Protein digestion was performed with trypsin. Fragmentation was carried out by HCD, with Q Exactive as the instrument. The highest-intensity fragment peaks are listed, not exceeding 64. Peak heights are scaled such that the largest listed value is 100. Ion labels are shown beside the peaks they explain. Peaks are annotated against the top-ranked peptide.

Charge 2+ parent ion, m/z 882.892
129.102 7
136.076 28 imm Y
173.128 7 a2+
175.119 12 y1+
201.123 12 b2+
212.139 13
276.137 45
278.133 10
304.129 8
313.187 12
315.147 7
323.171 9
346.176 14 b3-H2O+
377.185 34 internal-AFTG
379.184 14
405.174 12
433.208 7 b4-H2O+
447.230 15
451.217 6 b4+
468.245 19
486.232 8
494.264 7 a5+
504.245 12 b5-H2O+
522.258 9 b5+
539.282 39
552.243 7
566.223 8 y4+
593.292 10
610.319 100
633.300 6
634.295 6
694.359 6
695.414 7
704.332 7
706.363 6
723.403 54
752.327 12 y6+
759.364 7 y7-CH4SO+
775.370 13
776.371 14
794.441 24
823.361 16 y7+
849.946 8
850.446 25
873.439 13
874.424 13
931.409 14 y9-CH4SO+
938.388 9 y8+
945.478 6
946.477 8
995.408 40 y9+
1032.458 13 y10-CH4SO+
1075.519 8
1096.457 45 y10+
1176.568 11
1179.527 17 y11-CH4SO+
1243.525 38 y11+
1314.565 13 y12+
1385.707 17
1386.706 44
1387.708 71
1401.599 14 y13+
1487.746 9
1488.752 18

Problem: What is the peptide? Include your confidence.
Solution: VTYSAFTGDASVM[Oxidation]EDR
Estimated probability: 99%

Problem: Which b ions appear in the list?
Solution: b2, b4 and b5.

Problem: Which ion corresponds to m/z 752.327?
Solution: The peak at m/z 752.327 belongs to y6+, i.e. the last 6 residues (SVMEDR), charge 1+.

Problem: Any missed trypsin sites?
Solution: It has none.

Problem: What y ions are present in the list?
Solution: y1, y4, y6, y7, y8, y9, y10, y11, y12 and y13.